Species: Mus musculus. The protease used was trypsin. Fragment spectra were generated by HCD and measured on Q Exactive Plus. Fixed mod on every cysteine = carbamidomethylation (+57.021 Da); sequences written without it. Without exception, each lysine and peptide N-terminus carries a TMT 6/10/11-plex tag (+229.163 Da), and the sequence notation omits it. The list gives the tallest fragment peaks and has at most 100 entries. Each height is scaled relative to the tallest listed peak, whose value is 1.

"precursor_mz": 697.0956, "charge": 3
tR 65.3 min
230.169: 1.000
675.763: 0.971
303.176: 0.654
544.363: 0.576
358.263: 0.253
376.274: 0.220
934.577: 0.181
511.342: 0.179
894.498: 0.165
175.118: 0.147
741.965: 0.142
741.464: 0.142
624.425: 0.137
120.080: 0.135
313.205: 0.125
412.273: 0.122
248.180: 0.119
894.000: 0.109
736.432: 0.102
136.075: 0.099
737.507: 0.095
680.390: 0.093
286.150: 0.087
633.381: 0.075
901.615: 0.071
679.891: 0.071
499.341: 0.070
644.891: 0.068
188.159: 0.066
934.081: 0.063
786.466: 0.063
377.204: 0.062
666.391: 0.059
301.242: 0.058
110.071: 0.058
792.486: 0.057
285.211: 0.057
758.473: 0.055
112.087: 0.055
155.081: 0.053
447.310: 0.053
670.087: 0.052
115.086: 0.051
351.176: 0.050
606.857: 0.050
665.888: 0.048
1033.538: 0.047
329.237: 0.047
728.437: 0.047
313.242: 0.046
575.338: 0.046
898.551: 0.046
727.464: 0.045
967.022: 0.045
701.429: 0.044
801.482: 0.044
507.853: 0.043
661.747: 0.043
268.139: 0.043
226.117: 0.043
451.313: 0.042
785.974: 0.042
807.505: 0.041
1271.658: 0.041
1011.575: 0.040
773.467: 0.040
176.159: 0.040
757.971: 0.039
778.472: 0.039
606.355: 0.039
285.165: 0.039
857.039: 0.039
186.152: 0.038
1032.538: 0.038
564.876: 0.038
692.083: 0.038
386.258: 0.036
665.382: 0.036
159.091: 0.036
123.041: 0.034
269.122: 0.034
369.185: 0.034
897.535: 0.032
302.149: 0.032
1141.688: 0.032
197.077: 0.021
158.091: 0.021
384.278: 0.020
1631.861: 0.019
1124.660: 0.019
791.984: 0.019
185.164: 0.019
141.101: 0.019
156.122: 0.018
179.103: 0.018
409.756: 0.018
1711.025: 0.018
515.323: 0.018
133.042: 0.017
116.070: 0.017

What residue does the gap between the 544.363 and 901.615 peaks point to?
Taking the difference yields 357.252, in agreement with lysine (K) with a TMT 6/10/11-plex tag, residue mass 357.258.

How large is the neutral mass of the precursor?
2088.265 Da, found by subtracting 1.00728 from the m/z and multiplying the difference by 3.

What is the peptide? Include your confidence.
M[+15.9949]VVLLCNLKPAK - 0.99

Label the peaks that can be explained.
133.042: immonium C(cam), 230.169: intact tag, 358.263: y1-18, 376.274: y1, 377.204: b1, 412.273: b2-64, 447.310: y2, 451.313: y4^2+, 499.341: y5-17^2+, 507.853: y5^2+, 511.342: b3-64, 544.363: y3, 564.876: y6^2+, 575.338: b3, 624.425: b4-64, 644.891: y7^2+, 675.763: p-64^3+, 701.429: y8^2+, 737.507: b5-64, 757.971: y9^2+, 758.473: y9^2+ M+1, 773.467: b9^2+, 807.505: y10^2+, 857.039: y11^2+, 897.535: b6-64, 901.615: y4, 1011.575: b7-64, 1124.660: b8-64

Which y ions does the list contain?
y1, y2, y3, y4, y5, y6, y7, y8, y9, y10 and y11.